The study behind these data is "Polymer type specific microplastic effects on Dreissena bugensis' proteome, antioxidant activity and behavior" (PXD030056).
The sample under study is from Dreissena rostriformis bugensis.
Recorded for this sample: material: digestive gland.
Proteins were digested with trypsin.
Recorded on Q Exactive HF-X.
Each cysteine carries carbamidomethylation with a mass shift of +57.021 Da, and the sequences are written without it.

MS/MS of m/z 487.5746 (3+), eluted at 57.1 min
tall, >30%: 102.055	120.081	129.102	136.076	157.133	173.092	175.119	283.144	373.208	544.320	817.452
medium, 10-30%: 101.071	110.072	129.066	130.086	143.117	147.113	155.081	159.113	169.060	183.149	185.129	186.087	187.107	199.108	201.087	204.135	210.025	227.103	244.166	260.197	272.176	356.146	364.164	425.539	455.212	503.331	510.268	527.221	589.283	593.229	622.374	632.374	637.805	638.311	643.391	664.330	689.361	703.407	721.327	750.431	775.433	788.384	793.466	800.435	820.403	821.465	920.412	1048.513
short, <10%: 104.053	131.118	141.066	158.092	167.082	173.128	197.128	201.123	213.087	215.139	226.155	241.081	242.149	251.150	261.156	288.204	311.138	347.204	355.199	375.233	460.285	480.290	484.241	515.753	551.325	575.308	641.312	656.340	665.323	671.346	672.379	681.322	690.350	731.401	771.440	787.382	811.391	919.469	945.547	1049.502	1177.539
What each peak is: 102.055 = immonium E | 158.092 = y1-NH3 | 159.113 = a2 | 175.119 = y1 | 187.107 = b2 | 425.539 = y10+++ | 515.753 = y8-H2O++ | 589.283 = y9++ | 593.229 = y4 | 637.805 = y10++ | 641.312 = b6 | 681.322 = y11++ | 721.327 = y5 | 820.403 = y6 | 919.469 = y7 | 1048.513 = y8 | 1177.539 = y9
Proposed sequence: VSPEEVVKCEER
How sure: probable, 90%
Mods: only the fixed ones
Precursor mass error: +2.9 ppm
Share of listed intensity explained: 16%
Bonds covered: 9 of 11
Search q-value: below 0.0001
Source protein: Eukaryotic translation initiation factor 2 subunit 1 (DPMN_091790, A0A9D4R116)
Residues: 9-20
Precursor neutral mass: 1459.702 Da